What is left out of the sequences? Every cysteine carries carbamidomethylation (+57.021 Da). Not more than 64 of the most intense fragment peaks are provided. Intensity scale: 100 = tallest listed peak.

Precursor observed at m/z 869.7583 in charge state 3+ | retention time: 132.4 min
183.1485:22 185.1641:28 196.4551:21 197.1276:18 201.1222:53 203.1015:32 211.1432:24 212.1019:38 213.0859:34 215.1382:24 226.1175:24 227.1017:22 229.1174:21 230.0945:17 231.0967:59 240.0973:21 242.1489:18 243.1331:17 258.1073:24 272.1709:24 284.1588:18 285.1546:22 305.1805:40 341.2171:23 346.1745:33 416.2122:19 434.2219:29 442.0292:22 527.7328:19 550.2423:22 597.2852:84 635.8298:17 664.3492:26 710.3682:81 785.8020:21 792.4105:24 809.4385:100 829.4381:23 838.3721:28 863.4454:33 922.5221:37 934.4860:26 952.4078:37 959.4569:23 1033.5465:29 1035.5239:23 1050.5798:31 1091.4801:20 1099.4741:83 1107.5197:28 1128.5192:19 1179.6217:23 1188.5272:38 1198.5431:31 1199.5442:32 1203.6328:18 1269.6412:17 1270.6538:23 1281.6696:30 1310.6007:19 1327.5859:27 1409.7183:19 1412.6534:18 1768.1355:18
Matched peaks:
305.1805 y(3)
341.2171 int(QLV)
416.2122 y(4)-H2O
434.2219 y(4)
550.2423 b(11) 2+
597.2852 y(5)
710.3682 y(6)
792.4105 y(7)-NH3
809.4385 y(7)
838.3721 b(9)
922.5221 y(8)
952.4078 b(10)
1033.5465 y(9)-NH3
1050.5798 y(9)
1099.4741 b(11)
1179.6217 y(10)
1198.5431 b(12)
1199.5442 b(12) iso1
1327.5859 b(13)
1409.7183 y(12)
Likeliest peptide: GIDSEGHAANFVETEQLVLYEGTK (99%)
Formula: C114H175N29O41
Precursor mass error: +1.2 ppm
Explained intensity: 42%
Backbone bonds with an ion: 13 of 23
Organism: Sparus aurata
Precursor neutral mass: 2606.253 Da
Residues the ladder does not order: G1-A9, G22-K24

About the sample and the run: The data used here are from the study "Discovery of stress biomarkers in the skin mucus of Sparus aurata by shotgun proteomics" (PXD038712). Organism of origin: Sparus aurata. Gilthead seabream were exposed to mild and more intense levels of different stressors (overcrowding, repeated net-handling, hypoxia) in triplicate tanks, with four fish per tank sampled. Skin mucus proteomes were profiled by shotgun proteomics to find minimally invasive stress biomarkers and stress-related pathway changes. Digestion was done with trypsin. Data acquired on Q Exactive.